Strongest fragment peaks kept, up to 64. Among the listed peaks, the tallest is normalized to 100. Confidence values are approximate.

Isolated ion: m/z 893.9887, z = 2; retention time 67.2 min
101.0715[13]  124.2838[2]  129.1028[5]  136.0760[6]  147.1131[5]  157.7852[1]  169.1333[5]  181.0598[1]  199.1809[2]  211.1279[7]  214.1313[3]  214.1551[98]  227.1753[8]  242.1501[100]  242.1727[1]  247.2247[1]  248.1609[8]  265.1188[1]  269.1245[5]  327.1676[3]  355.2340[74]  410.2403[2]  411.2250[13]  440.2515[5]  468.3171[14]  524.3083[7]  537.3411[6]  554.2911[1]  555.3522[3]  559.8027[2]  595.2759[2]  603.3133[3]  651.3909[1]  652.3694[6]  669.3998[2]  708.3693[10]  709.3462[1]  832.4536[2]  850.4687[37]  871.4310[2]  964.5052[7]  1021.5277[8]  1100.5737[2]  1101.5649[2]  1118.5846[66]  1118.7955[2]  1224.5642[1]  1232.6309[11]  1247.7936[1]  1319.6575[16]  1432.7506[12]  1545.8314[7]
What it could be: {"(cam)-AIILSNPGNPTGAIYTK": "70%"}
Measured neutral mass: 1785.963 Da
Annotation: 101.0715 (a1); 129.1028 (y1-18); 136.0760 (imm Y); 147.1131 (y1); 199.1809 (II-28 internal); 214.1551 (a2); 227.1753 (II internal); 242.1501 (b2); 248.1609 (y2); 265.1188 (YT internal); 269.1245 (NPG internal); 327.1676 (PTGA internal); 355.2340 (b3); 411.2250 (y3); 440.2515 (PTGAI internal); 468.3171 (b4); 524.3083 (y4); 537.3411 (b5-18); 555.3522 (b5); 559.8027 (y11^2+); 603.3133 (PTGAIY internal); 651.3909 (b6-18); 652.3694 (y6); 669.3998 (b6); 708.3693 (y14-17^2+); 832.4536 (y8-18); 850.4687 (y8); 964.5052 (y9); 1021.5277 (y10); 1100.5737 (y11-18); 1101.5649 (y11-17); 1118.5846 (y11); 1232.6309 (y12); 1319.6575 (y13); 1432.7506 (y14); 1545.8314 (y15)

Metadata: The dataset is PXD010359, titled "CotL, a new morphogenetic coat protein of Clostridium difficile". The biological source of the sample is Clostridioides difficile 630. Recorded for this sample: strain: 630; material: spores; extract: total spore proteins, urea 8 M. Cleaved with trypsin. How were the spectra acquired? On Q Exactive HF, using HCD.